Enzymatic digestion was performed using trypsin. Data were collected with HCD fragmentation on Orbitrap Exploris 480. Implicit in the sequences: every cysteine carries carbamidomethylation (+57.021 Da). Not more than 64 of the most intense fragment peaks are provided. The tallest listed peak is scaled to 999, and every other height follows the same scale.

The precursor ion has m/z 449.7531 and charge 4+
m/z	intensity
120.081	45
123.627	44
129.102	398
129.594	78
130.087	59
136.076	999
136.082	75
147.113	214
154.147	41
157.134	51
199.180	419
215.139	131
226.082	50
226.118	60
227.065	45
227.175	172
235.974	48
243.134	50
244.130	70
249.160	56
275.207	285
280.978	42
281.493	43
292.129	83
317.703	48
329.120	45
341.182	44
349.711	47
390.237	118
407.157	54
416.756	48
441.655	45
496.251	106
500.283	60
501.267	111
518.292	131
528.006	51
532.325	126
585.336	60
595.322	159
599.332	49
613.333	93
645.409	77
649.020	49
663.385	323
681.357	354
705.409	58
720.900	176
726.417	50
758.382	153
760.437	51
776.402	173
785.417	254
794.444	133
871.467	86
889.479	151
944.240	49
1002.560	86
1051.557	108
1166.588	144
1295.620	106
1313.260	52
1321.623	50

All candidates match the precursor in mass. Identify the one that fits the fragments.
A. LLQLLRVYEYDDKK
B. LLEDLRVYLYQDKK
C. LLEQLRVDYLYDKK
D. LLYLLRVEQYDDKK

The peptide is LLEDLRVYLYQDKK (B).

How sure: very strong, 99%
Peaks accounted for: 129.102: y1-H2O | 129.594: y2-NH3(2+) | 130.087: y1-NH3 | 136.076: Y immonium | 147.113: y1 | 199.180: a2 | 215.139: internal LE-CO | 227.175: b2 | 243.134: internal LE | 244.130: internal DK | 275.207: y2 | 292.129: internal YQ | 341.182: y5(2+) | 390.237: y3 | 407.157: internal YQD | 500.283: y4-H2O | 501.267: y4-NH3 | 518.292: y4 | 532.325: internal LRVY | 663.385: y10(2+) | 681.357: y5 | 720.900: y11(2+) | 785.417: y12(2+) | 794.444: y6 | 1002.560: b8